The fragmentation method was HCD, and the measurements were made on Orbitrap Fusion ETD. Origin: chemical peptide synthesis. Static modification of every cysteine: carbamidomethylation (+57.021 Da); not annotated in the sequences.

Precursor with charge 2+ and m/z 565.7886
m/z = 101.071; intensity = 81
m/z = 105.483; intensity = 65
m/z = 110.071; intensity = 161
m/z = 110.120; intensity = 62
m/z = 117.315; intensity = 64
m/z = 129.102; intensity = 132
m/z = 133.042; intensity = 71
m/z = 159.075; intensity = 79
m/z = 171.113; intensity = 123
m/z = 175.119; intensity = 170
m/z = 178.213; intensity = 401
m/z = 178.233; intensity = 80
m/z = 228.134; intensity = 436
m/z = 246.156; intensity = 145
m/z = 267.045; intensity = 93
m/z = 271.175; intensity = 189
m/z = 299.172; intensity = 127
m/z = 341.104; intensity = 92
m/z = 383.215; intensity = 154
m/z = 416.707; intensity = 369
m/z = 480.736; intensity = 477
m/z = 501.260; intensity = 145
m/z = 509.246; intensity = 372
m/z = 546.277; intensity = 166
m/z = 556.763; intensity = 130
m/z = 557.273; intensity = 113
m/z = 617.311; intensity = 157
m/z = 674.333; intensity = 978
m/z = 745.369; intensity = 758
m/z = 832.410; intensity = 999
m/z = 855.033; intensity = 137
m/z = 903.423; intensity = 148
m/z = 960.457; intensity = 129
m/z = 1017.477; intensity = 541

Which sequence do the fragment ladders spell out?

The precursor's neutral mass is 1129.563 Da, given m/z 565.7886 and charge 2+.

y ions read from the C-terminal end; the starting point is water plus a proton (19.018):
y1 175.119: +156.101 = R
y2 246.156: +71.037 = A
y3 383.215: +137.059 = H
y4 546.277: +163.062 = Y
y5 617.311: +71.034 = A
y6 674.333: +57.022 = G
y7 745.369: +71.036 = A
y8 832.410: +87.041 = S
y 960.457: +128.047 = maybe Q, or A + G; order not shown
y 1017.477: +57.020 = G
Going from the last y ion to the whole peptide (MH+): 113.09 = L/I

b series | from N-terminus | start H+ (1.007):
b2 171.113: +170.106 = maybe A + V, or G + L/I; order not shown
b3 228.134: +57.021 = G
b4 299.172: +71.038 = A

matched_peptide = LGGASAGAYHAR; calculated_mass = 1129.563 Da. Telling L from I takes more than these masses.

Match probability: 99%
Marked peaks:
175.119 → y1
246.156 → y2
383.215 → y3
546.277 → y4
617.311 → y5
674.333 → y6
745.369 → y7
832.410 → y8
416.707 → y8++
903.423 → y9
960.457 → y10
480.736 → y10++
1017.477 → y11
509.246 → y11++
171.113 → b2
228.134 → b3
299.172 → b4
271.175 → a4
557.273 → precursor-NH3++
159.075 → internal AS
110.071 → imm. H